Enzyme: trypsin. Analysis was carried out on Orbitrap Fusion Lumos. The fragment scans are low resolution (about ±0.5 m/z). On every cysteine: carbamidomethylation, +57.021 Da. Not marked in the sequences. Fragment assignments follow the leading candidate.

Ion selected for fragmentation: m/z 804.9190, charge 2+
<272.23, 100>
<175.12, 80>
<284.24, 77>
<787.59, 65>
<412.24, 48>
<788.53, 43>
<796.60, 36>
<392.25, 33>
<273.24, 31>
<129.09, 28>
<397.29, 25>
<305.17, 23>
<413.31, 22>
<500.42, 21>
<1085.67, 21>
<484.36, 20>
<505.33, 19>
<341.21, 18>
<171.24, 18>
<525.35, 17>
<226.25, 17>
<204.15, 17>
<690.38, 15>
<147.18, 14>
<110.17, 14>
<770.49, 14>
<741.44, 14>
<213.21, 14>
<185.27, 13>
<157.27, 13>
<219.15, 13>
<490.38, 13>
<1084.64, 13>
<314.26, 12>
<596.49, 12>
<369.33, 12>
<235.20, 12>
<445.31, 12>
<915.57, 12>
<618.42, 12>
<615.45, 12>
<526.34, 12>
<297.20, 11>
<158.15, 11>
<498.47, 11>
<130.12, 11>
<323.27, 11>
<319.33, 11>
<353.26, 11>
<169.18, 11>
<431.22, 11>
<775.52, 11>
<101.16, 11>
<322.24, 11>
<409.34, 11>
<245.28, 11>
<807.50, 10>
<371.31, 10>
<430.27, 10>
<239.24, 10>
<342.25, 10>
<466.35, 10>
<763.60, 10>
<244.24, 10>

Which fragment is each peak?
175.12 [y1 +R], 272.23 [y2 +P], 1084.64 [y10], 213.21 [b2 +DP], 341.21 [b3 +Q], 412.24 [b4 +A], 525.35 [b5 +I], 596.49 [b6 +A], 323.27 [b3-H2O]

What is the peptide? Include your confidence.
DPQAIAVAQTINDPR
ID confidence: 99%